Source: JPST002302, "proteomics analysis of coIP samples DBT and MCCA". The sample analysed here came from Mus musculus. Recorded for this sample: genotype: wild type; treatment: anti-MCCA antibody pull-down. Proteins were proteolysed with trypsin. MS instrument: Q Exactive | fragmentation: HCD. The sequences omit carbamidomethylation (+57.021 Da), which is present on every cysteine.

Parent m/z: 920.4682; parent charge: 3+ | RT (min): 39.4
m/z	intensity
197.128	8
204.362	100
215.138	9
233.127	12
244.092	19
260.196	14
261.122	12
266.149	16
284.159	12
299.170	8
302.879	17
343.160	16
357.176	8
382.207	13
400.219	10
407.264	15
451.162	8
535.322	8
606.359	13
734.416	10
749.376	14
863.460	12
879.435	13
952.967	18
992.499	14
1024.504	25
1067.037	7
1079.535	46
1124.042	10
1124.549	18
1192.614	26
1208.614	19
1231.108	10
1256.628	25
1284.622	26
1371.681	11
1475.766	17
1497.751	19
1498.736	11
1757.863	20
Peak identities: no ion series assigned
Call: no peptide assigned
Measured neutral mass: 2758.383 Da